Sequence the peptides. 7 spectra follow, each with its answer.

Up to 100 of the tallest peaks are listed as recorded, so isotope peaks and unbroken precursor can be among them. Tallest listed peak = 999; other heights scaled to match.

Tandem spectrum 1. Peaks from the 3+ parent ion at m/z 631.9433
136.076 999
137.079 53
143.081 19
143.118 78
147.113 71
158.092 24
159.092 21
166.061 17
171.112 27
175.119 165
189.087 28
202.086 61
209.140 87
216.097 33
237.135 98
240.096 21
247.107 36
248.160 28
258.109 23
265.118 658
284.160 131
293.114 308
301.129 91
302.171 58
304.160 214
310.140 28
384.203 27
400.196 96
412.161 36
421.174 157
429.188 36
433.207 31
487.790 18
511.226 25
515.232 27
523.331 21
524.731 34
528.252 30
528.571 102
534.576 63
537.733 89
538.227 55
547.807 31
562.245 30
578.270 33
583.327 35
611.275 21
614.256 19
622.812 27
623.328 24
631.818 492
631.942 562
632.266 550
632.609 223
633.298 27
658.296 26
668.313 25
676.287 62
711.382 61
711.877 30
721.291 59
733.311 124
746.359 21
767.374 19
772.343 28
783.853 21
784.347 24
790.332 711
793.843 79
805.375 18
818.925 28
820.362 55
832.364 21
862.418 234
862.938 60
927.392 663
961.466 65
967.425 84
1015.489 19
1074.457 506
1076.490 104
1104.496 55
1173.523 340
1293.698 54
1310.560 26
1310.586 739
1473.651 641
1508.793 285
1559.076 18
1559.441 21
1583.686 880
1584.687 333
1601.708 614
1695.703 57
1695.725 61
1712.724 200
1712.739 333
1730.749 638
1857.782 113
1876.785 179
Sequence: YEQYHVFHGGNEEER (prob. 0.99)
Ion assignments: y1 (175.119), y2 (304.160), y3 (433.207), y4 (562.245), y5 (676.287), y6 (733.311), y7 (790.332), y8 (927.392), y9 (1074.457), y9++ (537.733), y10 (1173.523), y11 (1310.586), y12 (1473.651), y13 (1601.708), y13+++ (534.576), y14 (1730.749), b2 (293.114), b3 (421.174), b5 (721.291), b6 (820.362), b7 (967.425), b8 (1104.496), y1-NH3 (158.092), y10-H2O++ (578.270), y13-H2O (1583.686), y14-H2O (1712.739), a2 (265.118), a8 (1076.490), precursor+++ (631.942), int(HV-CO) (209.140), int(HV) (237.135), int(EQ-H2O) (240.096), int(EQ) (258.109), int(YH) (301.129), int(HVF) (384.203), int(YHV) (400.196), int(QYH) (429.188), int(QYHV) (528.252), imm Y (136.076), imm Y M+1 (137.079), y13-H2O M+1 (1584.687)

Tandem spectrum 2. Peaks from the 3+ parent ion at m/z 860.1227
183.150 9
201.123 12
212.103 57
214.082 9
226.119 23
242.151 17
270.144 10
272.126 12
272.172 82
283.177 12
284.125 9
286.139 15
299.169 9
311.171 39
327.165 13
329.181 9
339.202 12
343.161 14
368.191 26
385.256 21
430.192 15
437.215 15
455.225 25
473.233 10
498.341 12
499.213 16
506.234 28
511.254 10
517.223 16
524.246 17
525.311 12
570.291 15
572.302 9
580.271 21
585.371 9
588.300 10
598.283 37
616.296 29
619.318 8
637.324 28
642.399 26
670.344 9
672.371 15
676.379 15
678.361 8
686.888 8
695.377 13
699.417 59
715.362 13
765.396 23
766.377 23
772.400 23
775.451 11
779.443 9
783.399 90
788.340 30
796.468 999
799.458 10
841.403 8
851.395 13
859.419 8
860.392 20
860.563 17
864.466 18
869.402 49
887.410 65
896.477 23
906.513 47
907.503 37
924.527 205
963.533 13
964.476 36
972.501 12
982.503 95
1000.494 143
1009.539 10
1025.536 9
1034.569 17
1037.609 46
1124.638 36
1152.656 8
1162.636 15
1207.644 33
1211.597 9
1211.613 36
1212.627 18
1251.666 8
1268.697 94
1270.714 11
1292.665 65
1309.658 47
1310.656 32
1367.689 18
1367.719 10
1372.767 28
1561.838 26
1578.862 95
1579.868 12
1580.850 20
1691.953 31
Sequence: DGLGSSVGDVLPNVGSSLQPGGSLLPR (prob. 0.99)
Ion assignments: y2 (272.172), y3 (385.256), y4 (498.341), y5 (585.371), y6 (642.399), y7 (699.417), y8 (796.468), y9 (924.527), y10 (1037.609), y11 (1124.638), y13 (1268.697), y16 (1578.862), y17 (1691.953), b3 (286.139), b4 (343.161), b5 (430.192), b6 (517.223), b7 (616.296), b9 (788.340), b10 (887.410), b11 (1000.494), b13 (1211.597), b15 (1367.689), y8-NH3 (779.443), y9-H2O (906.513), y9-NH3 (907.503), y13-NH3 (1251.666), y16-NH3 (1561.838), b6-H2O (499.213), b7-H2O (598.283), b10-H2O (869.402), a7 (588.300), a10 (859.419), a11 (972.501), int(SL) (201.123), int(PN) (212.103), int(QP) (226.119), int(LQ) (242.151), int(VGD) (272.126), int(PNV) (311.171), int(SLQ) (329.181), int(LQP) (339.202), int(PNVG) (368.191), int(PNVGS) (455.225), y16 M+1 (1579.868)

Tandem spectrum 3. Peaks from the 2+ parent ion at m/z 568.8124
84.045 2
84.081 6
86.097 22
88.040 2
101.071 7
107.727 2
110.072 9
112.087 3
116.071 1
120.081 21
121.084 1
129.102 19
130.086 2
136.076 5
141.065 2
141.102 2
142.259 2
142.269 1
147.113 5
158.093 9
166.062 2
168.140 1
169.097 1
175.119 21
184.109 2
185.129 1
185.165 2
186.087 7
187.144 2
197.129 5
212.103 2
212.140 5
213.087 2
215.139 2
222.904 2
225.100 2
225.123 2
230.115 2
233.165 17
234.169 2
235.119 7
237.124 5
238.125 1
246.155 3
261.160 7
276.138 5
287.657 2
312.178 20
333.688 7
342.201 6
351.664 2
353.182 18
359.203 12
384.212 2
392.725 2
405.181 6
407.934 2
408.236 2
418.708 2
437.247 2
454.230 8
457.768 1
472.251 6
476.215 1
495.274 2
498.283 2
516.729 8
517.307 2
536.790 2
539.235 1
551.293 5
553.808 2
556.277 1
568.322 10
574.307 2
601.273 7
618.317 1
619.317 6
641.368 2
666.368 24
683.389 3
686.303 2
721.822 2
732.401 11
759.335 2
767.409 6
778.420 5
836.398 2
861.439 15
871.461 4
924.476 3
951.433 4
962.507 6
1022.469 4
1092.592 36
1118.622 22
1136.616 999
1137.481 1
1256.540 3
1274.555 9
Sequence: [Gln->pyro-Glu]-QIQTPARPSR (prob. 0.90)
Ion assignments: y1 (175.119), y3 (359.203), y6 (683.389), y6++ (342.201), y7++ (392.725), b2 (225.123), b3 (353.182), b4 (454.230), b5 (551.293), b7 (778.420), b9 (962.507), y1-NH3 (158.093), y4-NH3 (498.283), y6-NH3 (666.368), y6-NH3++ (333.688), y7-NH3 (767.409), y7-NH3++ (384.212), a1 (84.045), a2 (197.129), precursor (1136.616), imm L/I (86.097), imm Q (101.071), imm R-NH3 (112.087)

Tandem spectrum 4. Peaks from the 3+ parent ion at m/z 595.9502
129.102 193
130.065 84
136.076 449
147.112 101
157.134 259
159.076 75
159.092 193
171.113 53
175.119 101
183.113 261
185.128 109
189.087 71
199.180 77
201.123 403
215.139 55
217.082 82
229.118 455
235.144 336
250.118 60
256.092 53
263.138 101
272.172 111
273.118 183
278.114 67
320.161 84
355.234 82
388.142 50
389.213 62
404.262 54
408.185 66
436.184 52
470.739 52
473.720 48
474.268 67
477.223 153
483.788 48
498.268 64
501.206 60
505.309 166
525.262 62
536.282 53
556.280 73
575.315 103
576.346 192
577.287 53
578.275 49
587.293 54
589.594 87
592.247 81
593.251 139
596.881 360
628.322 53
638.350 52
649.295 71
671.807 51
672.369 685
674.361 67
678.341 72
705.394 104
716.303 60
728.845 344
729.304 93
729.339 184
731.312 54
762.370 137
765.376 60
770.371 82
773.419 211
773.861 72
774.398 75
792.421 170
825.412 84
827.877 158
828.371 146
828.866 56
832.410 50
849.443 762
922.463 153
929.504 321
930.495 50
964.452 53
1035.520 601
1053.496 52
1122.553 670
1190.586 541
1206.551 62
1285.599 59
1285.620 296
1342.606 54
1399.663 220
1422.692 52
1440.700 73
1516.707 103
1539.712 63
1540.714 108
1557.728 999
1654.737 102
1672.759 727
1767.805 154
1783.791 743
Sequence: LDTGNYSWGSEATTRK (prob. 0.99)
Ion assignments: y1 (147.112), y3 (404.262), y4 (505.309), y5 (576.346), y6 (705.394), y7 (792.421), y8 (849.443), y9 (1035.520), y10 (1122.553), y11 (1285.620), y12 (1399.663), y13++ (728.845), y14 (1557.728), y15 (1672.759), b2 (229.118), y1-H2O (129.102), y8-NH3 (832.410), y14-H2O (1539.712), y14-NH3 (1540.714), y15-H2O (1654.737), y15-H2O++ (827.877), a2 (201.123), int(TG) (159.076), int(DT-CO) (189.087), int(DT) (217.082), int(NY-CO) (250.118), int(TGN) (273.118), int(NY) (278.114), int(TGNY) (436.184), imm Y (136.076), imm W (159.092)

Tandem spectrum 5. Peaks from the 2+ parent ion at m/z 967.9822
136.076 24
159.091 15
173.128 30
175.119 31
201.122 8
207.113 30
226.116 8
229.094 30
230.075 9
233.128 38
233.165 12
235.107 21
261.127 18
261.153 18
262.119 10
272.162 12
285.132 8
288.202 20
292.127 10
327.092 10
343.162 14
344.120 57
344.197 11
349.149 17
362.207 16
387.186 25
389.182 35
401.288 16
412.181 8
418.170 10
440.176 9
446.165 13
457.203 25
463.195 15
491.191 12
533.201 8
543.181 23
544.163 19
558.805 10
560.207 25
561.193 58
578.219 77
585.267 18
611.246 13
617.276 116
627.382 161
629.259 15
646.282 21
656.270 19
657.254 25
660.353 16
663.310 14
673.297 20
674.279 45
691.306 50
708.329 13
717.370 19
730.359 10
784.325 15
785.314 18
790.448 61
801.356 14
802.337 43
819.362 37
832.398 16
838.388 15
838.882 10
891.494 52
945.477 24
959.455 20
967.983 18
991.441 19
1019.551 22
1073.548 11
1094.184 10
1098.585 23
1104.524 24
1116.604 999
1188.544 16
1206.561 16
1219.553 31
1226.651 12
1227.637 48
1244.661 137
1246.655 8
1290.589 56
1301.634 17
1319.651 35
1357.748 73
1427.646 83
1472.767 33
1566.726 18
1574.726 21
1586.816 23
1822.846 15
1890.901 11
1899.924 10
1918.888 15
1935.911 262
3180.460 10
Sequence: SFNNDLQPQTYPEILR (prob. 0.99)
Ion assignments: y1 (175.119), y2 (288.202), y3 (401.288), y5 (627.382), y6 (790.448), y7 (891.494), y8 (1019.551), y9 (1116.604), y9++ (558.805), y10 (1244.661), y11 (1357.748), y12 (1472.767), y13 (1586.816), b2 (235.107), b3 (349.149), b4 (463.195), b5 (578.219), b6 (691.306), b7 (819.362), y9-H2O (1098.585), y10-H2O (1226.651), y10-NH3 (1227.637), b4-NH3 (446.165), b5-H2O (560.207), b5-NH3 (561.193), b6-H2O (673.297), b6-NH3 (674.279), b7-H2O (801.356), b7-NH3 (802.337), a2 (207.113), a6 (663.310), precursor++ (967.983), int(QP) (226.116), int(NN) (229.094), int(ND) (230.075), int(FN) (262.119), int(NDL) (343.162), int(NND) (344.120), int(NNDL) (457.203), int(FNND) (491.191), imm Y (136.076)

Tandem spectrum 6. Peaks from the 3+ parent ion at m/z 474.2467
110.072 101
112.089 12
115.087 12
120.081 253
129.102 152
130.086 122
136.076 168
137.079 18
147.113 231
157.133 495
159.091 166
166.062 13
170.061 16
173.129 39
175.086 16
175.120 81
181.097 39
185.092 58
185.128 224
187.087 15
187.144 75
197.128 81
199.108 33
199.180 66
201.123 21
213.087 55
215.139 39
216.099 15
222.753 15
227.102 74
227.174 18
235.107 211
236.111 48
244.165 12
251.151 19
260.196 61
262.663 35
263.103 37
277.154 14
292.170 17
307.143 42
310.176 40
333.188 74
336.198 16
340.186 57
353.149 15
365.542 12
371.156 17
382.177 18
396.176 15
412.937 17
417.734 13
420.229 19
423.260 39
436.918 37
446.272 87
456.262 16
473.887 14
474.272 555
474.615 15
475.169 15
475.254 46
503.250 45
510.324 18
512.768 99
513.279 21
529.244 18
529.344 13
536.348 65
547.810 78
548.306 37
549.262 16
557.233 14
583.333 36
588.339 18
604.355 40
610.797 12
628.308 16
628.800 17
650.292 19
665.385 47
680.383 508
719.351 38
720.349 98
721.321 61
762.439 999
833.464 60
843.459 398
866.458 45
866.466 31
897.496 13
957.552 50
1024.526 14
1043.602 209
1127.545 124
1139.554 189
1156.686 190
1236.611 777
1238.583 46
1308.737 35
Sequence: ALPDGTWPHLSAR (prob. 0.90)
Ion assignments: y1 (175.120), y3 (333.188), y4 (446.272), y5 (583.333), y5++ (292.170), y6 (680.383), y7 (866.466), y9 (1024.526), y9++ (512.768), y10 (1139.554), y11 (1236.611), b2 (185.128), a2 (157.133), int(PDGT) (371.156), int(PDGTW) (557.233), imm H (110.072), imm W (159.091)

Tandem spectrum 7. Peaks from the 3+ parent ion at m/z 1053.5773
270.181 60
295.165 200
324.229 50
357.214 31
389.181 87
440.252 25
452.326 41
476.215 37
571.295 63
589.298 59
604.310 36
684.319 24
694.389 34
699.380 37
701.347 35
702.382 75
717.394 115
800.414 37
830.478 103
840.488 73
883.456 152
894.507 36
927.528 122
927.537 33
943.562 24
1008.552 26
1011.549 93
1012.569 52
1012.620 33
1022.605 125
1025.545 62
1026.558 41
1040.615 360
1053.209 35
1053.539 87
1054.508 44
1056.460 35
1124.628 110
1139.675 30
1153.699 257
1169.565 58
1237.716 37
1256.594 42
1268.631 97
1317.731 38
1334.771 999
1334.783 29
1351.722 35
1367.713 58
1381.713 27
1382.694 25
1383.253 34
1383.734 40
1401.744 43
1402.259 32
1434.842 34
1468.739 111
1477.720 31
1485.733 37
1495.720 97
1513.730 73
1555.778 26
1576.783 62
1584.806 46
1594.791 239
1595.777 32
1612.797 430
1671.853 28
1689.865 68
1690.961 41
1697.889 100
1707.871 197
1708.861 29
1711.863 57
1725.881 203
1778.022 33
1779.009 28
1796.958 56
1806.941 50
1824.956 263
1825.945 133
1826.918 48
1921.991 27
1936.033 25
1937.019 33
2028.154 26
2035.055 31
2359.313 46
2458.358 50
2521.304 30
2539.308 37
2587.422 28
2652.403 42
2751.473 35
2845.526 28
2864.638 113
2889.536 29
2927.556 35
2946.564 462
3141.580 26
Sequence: LVGSTNEVMSLHLSGSLVPLIKPYQSILY (prob. 0.99)
Ion assignments: y2 (295.165), y7 (883.456), y8 (1011.549), y9 (1124.628), y10 (1237.716), y11 (1334.771), y15 (1690.961), y16 (1778.022), y18 (2028.154), y21 (2359.313), y22 (2458.358), y23 (2587.422), y25++ (1401.744), y26 (2889.536), y27 (2946.564), b3 (270.181), b4 (357.214), b7 (701.347), b8 (800.414), b12 (1268.631), b13 (1381.713), b14 (1468.739), b16 (1612.797), b17 (1725.881), b18 (1824.956), b19 (1921.991), b26 (2751.473), y11-NH3 (1317.731), b5-H2O (440.252), b7-NH3 (684.319), b16-H2O (1594.791), b17-H2O (1707.871), b18-H2O (1806.941), b26-NH3++ (1367.713), a16 (1584.806), a17 (1697.889), a18 (1796.958), int(PLI) (324.229), int(PYQ) (389.181), int(PLIK) (452.326), int(PYQS) (476.215), int(PYQSI) (589.298), int(PYQSIL) (702.382), b17-H2O M+1 (1708.861), b18 M+1 (1825.945)

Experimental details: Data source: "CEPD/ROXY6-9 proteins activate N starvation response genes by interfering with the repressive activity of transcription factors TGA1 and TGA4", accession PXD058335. The sample was taken from Arabidopsis thaliana. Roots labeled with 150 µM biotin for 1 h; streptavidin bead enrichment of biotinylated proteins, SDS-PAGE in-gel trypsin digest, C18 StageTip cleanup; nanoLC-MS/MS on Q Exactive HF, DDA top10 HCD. Protease used: trypsin. The spectra were recorded on Q Exactive HF. Processing: isotope clusters collapsed and converted to charge 1; other peaks left as measured.